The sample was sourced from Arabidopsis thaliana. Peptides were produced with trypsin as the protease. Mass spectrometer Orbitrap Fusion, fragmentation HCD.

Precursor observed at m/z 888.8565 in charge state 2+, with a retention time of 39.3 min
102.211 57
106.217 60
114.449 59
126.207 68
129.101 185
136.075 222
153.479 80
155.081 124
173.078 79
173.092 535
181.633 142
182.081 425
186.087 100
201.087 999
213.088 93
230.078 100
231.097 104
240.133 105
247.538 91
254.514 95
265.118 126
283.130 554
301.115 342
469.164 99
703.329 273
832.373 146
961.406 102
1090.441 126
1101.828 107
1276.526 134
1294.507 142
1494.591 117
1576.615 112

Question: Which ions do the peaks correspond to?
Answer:
- y1 +Y, 182.081
- y2 +T, 283.130
- y5 +KYE, 703.329
- y6 +E, 832.373
- y7 +E, 961.406
- y8 +E, 1090.441
- y10 +GE, 1276.526
- y14, 1576.615
- b2 +AE, 201.087
- b14, 1494.591
- y2-H2O, 265.118
- a2, 173.092
- AGG internal, 186.087
- ET-H2O internal, 213.088
- GGD internal, 230.078
- ET internal, 231.097
- AGGD internal, 301.115
- imm. Y, 136.075

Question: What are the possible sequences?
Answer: AEAGGDGEEEEKYETY (prob. 99%)

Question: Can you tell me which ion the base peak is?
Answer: The annotation at m/z 201.087 is b2, which stands for the first 2 residues (AE), charge 1+.

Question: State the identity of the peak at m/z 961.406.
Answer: The annotation at m/z 961.406 is y7, which stands for the last 7 residues (EEKYETY), charge 1+.